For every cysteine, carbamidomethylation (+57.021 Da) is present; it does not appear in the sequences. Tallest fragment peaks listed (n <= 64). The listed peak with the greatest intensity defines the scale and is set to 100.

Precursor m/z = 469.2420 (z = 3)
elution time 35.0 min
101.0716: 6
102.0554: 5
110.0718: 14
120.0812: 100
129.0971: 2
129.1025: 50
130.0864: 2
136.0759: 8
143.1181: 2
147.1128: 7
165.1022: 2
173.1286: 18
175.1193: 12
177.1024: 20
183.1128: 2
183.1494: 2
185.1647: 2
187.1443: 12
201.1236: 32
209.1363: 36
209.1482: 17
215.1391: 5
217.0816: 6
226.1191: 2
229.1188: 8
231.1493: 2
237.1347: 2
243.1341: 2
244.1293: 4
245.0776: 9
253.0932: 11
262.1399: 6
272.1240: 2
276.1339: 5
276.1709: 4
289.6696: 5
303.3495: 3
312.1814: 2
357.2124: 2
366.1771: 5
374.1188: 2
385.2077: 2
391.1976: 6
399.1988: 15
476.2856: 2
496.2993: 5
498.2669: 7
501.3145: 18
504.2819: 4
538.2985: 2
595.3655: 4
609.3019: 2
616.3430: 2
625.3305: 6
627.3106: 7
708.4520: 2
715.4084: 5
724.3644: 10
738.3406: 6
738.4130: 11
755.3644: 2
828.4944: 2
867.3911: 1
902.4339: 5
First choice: FKDIFQEVHDK, secure
Elemental formula: C65H96N16O19 | Calculated monoisotopic mass: 1404.7038 Da | Precursor error: +0.3 ppm | Intensity explained: 46% | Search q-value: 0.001 | Order not fixed by the main ion series: F1-K2
Assigned peaks:
101.07	imm(Q)
102.06	imm(E)
110.07	imm(H)
120.08	imm(F)
129.10	y_1-18
130.09	y_1-17
147.11	y_1
244.13	y_2-18
262.14	y_2
276.17	b_2
357.21	KDI internal
366.18	EVH internal
391.20	b_3
399.20	y_3
476.29	a_4
498.27	y_4
504.28	b_4
609.30	y_5-18
627.31	y_5
738.34	y_6-17
755.36	y_6
902.43	y_7

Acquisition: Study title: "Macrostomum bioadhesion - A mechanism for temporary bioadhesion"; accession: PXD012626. Sample origin: Macrostomum lignano. Sample conditions: strain: DV1; material: tail tissue; extract: deglycosylated. The protein sample was treated with trypsin for digestion. Run on Q Exactive, fragmented with HCD.